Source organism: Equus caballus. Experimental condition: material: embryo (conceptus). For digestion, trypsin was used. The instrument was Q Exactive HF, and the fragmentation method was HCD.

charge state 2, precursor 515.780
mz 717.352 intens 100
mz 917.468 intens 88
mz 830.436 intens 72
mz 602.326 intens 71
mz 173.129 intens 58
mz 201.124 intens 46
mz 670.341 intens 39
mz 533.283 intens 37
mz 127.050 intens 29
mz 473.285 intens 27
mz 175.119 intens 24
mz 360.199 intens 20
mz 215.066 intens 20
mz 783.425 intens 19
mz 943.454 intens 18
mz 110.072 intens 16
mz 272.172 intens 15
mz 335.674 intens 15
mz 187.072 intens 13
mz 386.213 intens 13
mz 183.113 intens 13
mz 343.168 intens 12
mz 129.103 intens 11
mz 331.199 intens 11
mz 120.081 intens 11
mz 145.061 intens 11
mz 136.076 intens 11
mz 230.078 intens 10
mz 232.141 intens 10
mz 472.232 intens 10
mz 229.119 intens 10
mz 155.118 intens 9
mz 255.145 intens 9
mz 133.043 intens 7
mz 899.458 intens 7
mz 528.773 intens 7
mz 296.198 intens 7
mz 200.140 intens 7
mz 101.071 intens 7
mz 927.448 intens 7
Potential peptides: no confident match